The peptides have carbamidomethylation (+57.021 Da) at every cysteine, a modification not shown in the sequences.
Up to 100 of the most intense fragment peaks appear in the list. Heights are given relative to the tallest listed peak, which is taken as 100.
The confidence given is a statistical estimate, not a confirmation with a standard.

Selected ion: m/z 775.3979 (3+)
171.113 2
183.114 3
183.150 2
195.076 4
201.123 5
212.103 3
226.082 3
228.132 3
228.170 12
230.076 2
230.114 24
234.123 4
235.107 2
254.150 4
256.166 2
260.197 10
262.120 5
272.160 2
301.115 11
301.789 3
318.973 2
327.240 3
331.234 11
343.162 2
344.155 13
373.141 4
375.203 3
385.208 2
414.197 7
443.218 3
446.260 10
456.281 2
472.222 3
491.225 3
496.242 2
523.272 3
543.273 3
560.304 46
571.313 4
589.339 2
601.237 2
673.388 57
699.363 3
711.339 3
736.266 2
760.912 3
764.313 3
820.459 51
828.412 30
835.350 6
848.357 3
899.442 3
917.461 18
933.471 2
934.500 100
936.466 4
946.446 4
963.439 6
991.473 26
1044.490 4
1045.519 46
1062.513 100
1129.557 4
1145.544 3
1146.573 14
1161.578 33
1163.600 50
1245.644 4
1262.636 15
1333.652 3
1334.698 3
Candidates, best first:
  VKVEDQEYAVTQNFINDALK (very strong)
Calculated monoisotopic mass: 2323.1696 Da | Bond coverage: 17 of 19 | Source protein: Nucleoporin (SMACR_06686, A0A8S8ZEC8) | Taxon: Sordaria macrospora | Measured neutral mass: 2323.172 Da | Order taken from the database: V1-K2, L19-K20
Peak annotations:
- 260.197: y2
- 331.234: y3
- 446.260: y4
- 560.304: y5
- 673.388: y6
- 820.459: y7
- 934.500: y8
- 1163.600: y10
- 228.170: b2
- 327.240: b3
- 456.281: b4
- 571.313: b5
- 699.363: b6
- 828.412: b7
- 991.473: b8
- 496.242: b8 2+
- 1062.513: b9
- 1161.578: b10
- 1262.636: b11
- 543.273: y5-NH3
- 917.461: y8-NH3
- 1045.519: y9-NH3
- 523.272: y9-NH3 2+
- 1146.573: y10-NH3
- 1245.644: y11-NH3
- 1044.490: b9-H2O
- 171.113: AV internal
- 183.114: VT-H2O internal
- 201.123: VT internal
- 212.103: TQ-H2O internal
- 230.076: ND internal
- 230.114: TQ internal
- 234.123: NF-CO internal
- 235.107: YA internal
- 254.150: AVT-H2O internal
- 262.120: NF internal
- 272.160: AVT internal
- 301.115: NDA internal
- 343.162: IND internal
- 344.155: TQN internal
- 375.203: NFI internal
- 414.197: INDA internal
- 491.225: TQNF internal

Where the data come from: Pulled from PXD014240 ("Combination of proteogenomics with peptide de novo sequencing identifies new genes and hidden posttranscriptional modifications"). Taxonomy: Sordaria macrospora. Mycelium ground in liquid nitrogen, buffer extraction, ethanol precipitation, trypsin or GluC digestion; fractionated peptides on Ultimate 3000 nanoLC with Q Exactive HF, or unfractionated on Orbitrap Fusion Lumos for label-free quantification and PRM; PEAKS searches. The sample: strain: R19027 (wild type); genotype: wild type; genome: PRJNA391581; material: mycelium; time: 7 days; medium: BMM liquid medium; method: trypsin digestion, pH 8. The proteins underwent trypsin digestion.